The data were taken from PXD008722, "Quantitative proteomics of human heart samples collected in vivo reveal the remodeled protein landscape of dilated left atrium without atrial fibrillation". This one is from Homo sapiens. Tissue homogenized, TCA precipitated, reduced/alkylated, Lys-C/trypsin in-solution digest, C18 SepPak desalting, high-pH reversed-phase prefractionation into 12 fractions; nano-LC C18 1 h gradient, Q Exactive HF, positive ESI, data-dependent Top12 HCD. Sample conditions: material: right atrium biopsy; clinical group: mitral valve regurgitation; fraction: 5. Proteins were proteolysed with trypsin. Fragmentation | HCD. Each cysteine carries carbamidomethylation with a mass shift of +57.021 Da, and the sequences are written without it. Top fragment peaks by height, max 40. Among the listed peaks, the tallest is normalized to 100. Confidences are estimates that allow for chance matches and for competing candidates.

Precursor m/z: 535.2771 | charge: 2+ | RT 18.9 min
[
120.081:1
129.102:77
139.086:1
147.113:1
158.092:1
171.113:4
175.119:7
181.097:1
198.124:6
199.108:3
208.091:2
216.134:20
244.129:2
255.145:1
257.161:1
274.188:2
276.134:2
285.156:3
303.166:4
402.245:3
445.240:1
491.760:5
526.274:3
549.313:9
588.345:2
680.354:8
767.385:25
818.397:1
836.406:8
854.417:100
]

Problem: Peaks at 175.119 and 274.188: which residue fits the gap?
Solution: The difference is 99.069, which corresponds to valine (V), residue mass 99.068.

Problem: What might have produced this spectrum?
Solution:
* SKSSMFQVR, 0.99

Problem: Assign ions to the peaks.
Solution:
* 175.119 = y1
* 274.188 = y2
* 402.245 = y3
* 549.313 = y4
* 680.354 = y5
* 767.385 = y6
* 854.417 = y7
* 491.760 = y8 2+
* 216.134 = b2
* 303.166 = b3
* 158.092 = y1-NH3
* 257.161 = y2-NH3
* 836.406 = y7-H2O
* 198.124 = b2-H2O
* 199.108 = b2-NH3
* 285.156 = b3-H2O
* 526.274 = precursor-H2O 2+
* 276.134 = internal FQ
* 120.081 = imm F

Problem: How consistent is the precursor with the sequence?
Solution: A theoretical m/z of 535.2766 puts the error at +1.0 ppm.

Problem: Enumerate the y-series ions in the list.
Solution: y1, y2, y3, y4, y5, y6, y7 and y8.

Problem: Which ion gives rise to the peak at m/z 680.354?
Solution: The identity of the m/z 680.354 peak is y5: the last 5 residues (MFQVR), charge 1+.